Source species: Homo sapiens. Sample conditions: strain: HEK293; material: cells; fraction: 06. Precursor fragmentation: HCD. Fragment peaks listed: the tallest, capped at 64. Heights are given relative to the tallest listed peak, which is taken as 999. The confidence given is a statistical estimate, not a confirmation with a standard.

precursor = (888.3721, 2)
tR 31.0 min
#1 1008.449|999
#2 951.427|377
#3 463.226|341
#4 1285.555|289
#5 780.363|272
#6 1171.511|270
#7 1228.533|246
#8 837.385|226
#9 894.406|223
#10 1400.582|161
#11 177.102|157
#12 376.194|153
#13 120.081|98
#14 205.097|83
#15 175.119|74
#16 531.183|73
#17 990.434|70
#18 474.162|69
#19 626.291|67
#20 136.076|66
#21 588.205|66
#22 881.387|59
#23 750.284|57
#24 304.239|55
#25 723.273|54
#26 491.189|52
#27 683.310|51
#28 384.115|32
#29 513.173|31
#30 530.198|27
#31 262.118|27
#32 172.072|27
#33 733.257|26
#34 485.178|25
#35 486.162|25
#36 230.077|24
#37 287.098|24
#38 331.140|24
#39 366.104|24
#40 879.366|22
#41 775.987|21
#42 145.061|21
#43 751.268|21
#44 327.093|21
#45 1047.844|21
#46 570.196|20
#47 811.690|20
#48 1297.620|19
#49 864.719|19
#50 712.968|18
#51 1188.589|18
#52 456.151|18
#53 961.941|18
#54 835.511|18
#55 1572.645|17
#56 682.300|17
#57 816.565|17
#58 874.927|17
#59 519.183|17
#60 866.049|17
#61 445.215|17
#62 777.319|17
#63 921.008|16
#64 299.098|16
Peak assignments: [(175.119, "y1 +R"), (376.194, "y4 +GGS"), (463.226, "y5 +S"), (626.291, "y6 +Y"), (683.310, "y7 +G"), (780.363, "y8 +P"), (837.385, "y9 +G"), (894.406, "y10 +G"), (951.427, "y11 +G"), (1008.449, "y12 +G"), (1171.511, "y13 +Y"), (1228.533, "y14 +G"), (1285.555, "y15 +G"), (1400.582, "y16 +D"), (205.097, "b2 +GF"), (262.118, "b3 +G"), (491.189, "b5 +ND"), (445.215, "y5-18"), (990.434, "y12-18"), (777.319, "y18-18(2+)"), (474.162, "b5-17"), (530.198, "b6-18"), (531.183, "b6-17"), (588.205, "b7-17"), (750.284, "b8-18"), (751.268, "b8-17"), (177.102, "a2"), (879.366, "parent-18(2+)"), (145.061, "int SG"), (172.072, "int GN"), (230.077, "int ND"), (287.098, "int GND"), (120.081, "imm. F"), (136.076, "imm. Y")]
Best hit: GFGNDGGYGGGGPGYSGGSR - very strong, 99%
Mods: none | Elemental formula: C74H102N24O28 | Taxon: Homo sapiens | Precursor neutral mass: 1774.730 Da | Stretches of unproven order: G1-F2, G17-S19